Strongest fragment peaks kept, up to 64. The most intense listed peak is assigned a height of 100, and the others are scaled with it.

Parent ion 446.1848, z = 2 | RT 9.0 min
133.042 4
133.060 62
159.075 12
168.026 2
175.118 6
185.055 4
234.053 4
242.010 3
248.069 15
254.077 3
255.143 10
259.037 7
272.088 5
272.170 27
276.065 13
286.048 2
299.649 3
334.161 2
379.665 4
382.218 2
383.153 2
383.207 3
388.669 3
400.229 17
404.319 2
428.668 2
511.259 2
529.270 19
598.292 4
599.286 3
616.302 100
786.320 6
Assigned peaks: 133.042 is C(cam) immonium, 175.118 is y1, 248.069 is a2, 255.143 is y2-17, 272.170 is y2, 276.065 is b2, 299.649 is y5-18^2, 379.665 is y6-18^2, 382.218 is y3-18, 388.669 is y6^2, 400.229 is y3, 511.259 is y4-18, 529.270 is y4, 598.292 is y5-18, 616.302 is y5
Matches:
1. DC[Carbamidomethyl]SEQPR (99%)
Theoretical neutral mass: 890.3552 Da
Precursor error: -0.2 ppm
Bond coverage: 6 of 6
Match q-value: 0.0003
Order not fixed by the main ion series: none

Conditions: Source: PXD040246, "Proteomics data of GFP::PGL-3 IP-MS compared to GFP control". The sample material stems from Caenorhabditis elegans. Sample conditions: material: embryos; treatment: heat stress (26 °C); extract: GFP-Trap immunoprecipitation. Digestion of the proteins employed trypsin. Precursors were fragmented using HCD; instrument: Orbitrap Exploris 480.